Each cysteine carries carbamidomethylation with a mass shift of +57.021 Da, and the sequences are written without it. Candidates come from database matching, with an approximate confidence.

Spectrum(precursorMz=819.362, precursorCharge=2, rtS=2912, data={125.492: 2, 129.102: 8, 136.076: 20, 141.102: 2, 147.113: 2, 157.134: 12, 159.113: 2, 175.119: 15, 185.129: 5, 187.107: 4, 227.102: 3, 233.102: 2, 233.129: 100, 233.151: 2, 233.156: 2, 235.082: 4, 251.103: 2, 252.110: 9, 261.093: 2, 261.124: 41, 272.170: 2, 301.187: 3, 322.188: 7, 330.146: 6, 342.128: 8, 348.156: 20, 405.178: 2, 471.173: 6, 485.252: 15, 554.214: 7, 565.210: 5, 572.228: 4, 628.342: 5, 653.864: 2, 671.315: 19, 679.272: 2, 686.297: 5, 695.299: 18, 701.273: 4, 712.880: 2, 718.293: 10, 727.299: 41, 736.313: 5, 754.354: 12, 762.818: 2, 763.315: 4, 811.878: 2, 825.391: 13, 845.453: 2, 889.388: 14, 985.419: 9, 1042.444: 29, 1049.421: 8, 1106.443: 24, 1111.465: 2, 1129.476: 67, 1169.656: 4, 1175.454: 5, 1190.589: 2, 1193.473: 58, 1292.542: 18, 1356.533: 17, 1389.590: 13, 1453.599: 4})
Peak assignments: 136.076: Y immonium, 157.134: a2, 175.119: y1, 185.129: b2, 322.188: y2, 330.146: internal-PYS-H2O, 348.156: internal-PYS, 405.178: internal-PYSG, 485.252: y3, 565.210: internal-PYSGC, 671.315: y5, 695.299: y12-CH4SO++, 718.293: y12-H2O++, 727.299: y12++, 754.354: y6-CH4SO, 762.818: y13++, 825.391: y7-CH4SO, 889.388: y7, 985.419: y8-CH4SO, 1042.444: y9-CH4SO, 1049.421: y8, 1106.443: y9, 1129.476: y10-CH4SO, 1175.454: y10-H2O, 1193.473: y10, 1292.542: y11-CH4SO, 1356.533: y11, 1389.590: y12-CH4SO, 1453.599: y12
Best candidate: LAPYSGCAM[+15.9949]GEYFR
Reliability: 99%
Calculated monoisotopic mass: 1636.7014 Da | Bonds covered: 11 of 13 | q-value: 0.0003 | Source protein: ATP synthase subunit alpha, mitochondrial (blw, P35381) | Location: 287-300 | Protein's organism: Drosophila melanogaster | Termini: one end was not made by the enzyme

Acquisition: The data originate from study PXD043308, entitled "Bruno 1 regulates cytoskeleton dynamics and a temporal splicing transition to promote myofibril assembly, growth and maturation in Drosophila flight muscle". The material is from Drosophila melanogaster. The sample: material: flight muscle. The digesting enzyme was trypsin. The mass spectrometer used was Q Exactive HF, with HCD as the fragmentation method.